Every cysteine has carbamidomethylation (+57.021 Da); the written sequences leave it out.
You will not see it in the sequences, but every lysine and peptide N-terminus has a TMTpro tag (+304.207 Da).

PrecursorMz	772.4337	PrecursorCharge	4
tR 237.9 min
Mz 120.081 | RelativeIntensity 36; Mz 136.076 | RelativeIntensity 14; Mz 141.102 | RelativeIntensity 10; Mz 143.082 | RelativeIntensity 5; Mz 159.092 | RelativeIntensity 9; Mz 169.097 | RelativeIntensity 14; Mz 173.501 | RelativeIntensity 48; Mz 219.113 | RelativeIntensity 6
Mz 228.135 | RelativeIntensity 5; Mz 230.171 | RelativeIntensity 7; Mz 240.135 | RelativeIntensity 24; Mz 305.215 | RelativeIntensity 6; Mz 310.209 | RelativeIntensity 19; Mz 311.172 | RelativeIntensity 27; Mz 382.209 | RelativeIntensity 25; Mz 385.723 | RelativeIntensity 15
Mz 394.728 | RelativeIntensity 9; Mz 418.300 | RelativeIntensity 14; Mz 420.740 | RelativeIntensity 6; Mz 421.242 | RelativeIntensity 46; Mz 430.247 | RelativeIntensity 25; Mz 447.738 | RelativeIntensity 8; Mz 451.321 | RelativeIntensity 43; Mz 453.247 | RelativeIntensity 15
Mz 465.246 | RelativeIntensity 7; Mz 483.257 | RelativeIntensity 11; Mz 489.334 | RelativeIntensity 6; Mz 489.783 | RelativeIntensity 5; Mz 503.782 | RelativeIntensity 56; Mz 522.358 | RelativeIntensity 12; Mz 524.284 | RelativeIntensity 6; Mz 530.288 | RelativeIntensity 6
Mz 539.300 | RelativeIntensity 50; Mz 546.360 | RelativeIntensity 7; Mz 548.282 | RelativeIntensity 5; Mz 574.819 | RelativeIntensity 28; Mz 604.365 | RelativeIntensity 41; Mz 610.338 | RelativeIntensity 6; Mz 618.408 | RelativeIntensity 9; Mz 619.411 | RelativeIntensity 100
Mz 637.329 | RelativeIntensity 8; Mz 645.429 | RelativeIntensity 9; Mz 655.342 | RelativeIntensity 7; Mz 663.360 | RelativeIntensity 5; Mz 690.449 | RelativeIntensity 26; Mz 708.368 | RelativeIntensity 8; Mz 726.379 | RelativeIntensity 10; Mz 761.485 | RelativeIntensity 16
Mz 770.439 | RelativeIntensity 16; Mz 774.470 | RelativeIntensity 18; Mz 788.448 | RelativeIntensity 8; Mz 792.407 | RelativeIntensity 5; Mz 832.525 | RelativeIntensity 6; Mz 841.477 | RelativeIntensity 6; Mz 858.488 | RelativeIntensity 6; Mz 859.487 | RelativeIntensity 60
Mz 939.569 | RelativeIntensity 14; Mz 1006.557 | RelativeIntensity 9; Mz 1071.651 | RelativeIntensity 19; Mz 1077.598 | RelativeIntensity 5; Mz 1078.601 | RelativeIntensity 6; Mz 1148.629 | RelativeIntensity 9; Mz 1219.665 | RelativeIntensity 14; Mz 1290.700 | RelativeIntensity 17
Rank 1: LADPSAFAAAAPAAAATTAAPAAAAAPAK (confidence 0.99)
Modified residues: only the fixed ones | Molecular formula: C126[13C]14H226N32[15N]4O41 | Precursor mass error: -0.0 ppm | Cleavages seen: 17 of 28 | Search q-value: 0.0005 | Organism: Mus musculus | Termini: one end was not made by the enzyme
What each peak is: y1 at 451.321; y2 at 522.358; y3 at 619.411; y3²⁺ at 310.209; y4 at 690.449; y5 at 761.485; y6 at 832.525; y9 at 1071.651; b1 at 418.300; b2 at 489.334; b3 at 604.365; b5 at 788.448; b6 at 859.487; b7 at 1006.557; b8 at 1077.598; b9 at 1148.629; b10 at 1219.665; b11 at 1290.700; b5-H2O at 770.439; b6-H2O at 841.477; int(AP-CO) at 141.102; int(AA) at 143.082; int(AP) at 169.097; int(AF) at 219.113; int(AAP) at 240.135; int(AAAP) at 311.172; int(PAAAA) at 382.209; int(PAAAAA) at 453.247; int(PAAAAT) at 483.257; immonium F at 120.081; tag ion at 305.215; b8 13C at 1078.601

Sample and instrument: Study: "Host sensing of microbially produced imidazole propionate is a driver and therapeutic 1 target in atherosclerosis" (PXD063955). Organism: Mus musculus. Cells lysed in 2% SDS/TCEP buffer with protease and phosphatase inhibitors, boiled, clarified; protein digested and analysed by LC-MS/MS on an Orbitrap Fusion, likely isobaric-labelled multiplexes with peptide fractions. The enzyme used for digestion was trypsin. Instrument: Orbitrap Fusion (fragmentation by HCD).